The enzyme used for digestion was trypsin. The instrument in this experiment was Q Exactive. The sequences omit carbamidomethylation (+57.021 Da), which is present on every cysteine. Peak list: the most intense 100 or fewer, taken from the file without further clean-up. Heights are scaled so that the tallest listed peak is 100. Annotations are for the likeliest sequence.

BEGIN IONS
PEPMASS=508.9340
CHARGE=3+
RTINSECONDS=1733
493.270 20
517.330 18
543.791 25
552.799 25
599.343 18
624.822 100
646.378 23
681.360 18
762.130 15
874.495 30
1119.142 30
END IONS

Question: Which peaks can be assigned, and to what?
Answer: 493.27 (y8-18(2+)) | 517.33 (y4) | 543.79 (y9-18(2+)) | 552.80 (y9(2+)) | 624.82 (y11(2+)) | 646.38 (y5) | 681.36 (y12(2+)) | 874.50 (y7)

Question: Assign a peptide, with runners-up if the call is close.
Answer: YIGSTEEVEKLEK
Reliability: very high

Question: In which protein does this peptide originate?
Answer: Fructose-1,6-bisphosphatase 1, chloroplastic (CFBP1, P25851), residues 402 to 414; it is shared, with other genes numbering 1.

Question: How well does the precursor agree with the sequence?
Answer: +5.4 ppm, based on a calculated m/z of 508.9312.

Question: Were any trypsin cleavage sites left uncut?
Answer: missed=1; after K10.

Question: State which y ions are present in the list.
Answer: y4, y5, y7, y9, y11 and y12.